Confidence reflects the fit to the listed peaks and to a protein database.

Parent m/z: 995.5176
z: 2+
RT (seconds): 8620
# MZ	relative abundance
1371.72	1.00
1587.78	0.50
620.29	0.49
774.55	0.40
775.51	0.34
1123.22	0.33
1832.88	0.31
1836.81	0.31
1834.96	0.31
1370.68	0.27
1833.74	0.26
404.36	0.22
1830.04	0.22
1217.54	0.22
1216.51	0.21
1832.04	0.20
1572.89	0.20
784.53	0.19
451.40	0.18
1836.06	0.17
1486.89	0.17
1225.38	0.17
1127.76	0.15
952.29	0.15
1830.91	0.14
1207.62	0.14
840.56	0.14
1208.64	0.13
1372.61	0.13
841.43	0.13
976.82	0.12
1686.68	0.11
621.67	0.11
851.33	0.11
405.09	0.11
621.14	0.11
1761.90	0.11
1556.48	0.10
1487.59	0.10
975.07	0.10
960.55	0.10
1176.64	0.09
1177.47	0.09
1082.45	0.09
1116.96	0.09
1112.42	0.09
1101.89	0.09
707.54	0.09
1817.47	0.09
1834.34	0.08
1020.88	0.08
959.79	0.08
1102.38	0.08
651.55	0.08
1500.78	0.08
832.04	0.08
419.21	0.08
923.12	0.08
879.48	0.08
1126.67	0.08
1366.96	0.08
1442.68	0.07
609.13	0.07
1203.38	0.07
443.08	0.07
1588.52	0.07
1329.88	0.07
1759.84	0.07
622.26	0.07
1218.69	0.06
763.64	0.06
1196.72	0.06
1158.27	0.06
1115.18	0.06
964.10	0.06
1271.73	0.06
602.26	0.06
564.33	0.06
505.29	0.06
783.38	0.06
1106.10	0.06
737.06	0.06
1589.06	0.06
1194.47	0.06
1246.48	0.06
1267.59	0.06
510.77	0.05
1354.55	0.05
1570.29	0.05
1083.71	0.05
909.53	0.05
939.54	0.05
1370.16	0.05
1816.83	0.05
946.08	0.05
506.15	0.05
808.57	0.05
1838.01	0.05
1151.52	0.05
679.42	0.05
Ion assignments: 620.29 b3, 774.55 y6, 1370.68 y11, 404.36 b1, 1216.51 b8, 1207.62 y10, 840.56 b5, 1208.64 y10 iso1, 621.14 b3 iso1, 419.21 y3, 1442.68 b10, 602.26 b3-H2O, 505.29 b2, 783.38 b4, 1083.71 b7-H2O
Potential peptides:
- [TMTpro]-VTDYGFNDILEMLR, probability 0.99
Modified residues: a TMTpro tag on the N-terminus
Theoretical neutral mass: 1989.0202 Da
Mass error: +0.2 ppm
Share of listed intensity explained: 19%
Bond coverage: 8 of 13

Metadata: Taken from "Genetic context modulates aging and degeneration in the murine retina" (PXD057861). In terms of species, the sample is from Mus musculus. Experimental condition: material: retina; mixed conditions: nine mouse strains at 4, 12 and 18 months, both sexes, plus pooled carrier channel. The digesting enzyme was trypsin. Which instrument and fragmentation? Orbitrap Eclipse and CID. Fragment tolerance: 0.5 m/z.